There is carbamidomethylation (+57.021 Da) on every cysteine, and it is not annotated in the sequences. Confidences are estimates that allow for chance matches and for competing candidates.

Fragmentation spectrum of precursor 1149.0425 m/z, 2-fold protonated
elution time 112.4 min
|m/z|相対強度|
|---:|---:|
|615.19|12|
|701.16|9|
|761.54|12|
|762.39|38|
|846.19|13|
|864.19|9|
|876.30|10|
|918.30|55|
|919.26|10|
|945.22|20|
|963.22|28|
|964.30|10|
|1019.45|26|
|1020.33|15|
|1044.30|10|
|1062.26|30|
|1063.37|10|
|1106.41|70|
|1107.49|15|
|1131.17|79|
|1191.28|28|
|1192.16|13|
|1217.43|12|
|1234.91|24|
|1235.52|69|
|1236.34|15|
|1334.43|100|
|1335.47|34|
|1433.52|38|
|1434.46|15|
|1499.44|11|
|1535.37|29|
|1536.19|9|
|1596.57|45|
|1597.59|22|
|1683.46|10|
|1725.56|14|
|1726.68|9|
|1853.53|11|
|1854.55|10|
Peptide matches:
#1 WGEAGAEYVVESTGVFTTMEK[+6.0201]: confident
Modifications: a heavy SILAC label on K21; Calculated mass: 2296.0665 Da; Share of listed intensity explained: 85%; Cleavages seen: 11 of 20; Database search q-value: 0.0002; Observed mass: 2296.070 Da
Ions assigned: 615.19 = y5; 762.39 = y6; 918.30 = y8; 1019.45 = y9; 1106.41 = y10; 1235.52 = y11; 1334.43 = y12; 1433.52 = y13; 1596.57 = y14; 1725.56 = y15; 1853.53 = y17; 701.16 = b7; 864.19 = b8; 963.22 = b9; 1062.26 = b10; 1191.28 = b11; 1535.37 = b15; 1217.43 = y11-H2O; 846.19 = b8-H2O; 945.22 = b9-H2O; 1044.30 = b10-H2O; 919.26 = y8 13C; 964.30 = b9 13C; 1020.33 = y9 13C; 1063.37 = b10 13C; 1107.49 = y10 13C; 1192.16 = b11 13C; 1236.34 = y11 13C; 1335.47 = y12 13C; 1434.46 = y13 13C; 1536.19 = b15 13C; 1597.59 = y14 13C; 1726.68 = y15 13C; 1854.55 = y17 13C

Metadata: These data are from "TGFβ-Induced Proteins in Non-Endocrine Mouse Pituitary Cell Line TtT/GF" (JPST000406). This sample is of Mus musculus origin. Recorded for this sample: strain: TtT/GF; material: cultured cells; silac mix: vehicle (light) and SB431542 TGFβ receptor I inhibitor (heavy); fraction: fraction 2. Protease used: trypsin. Spectra were acquired on LTQ Orbitrap. Fragment tolerance: 0.5 m/z.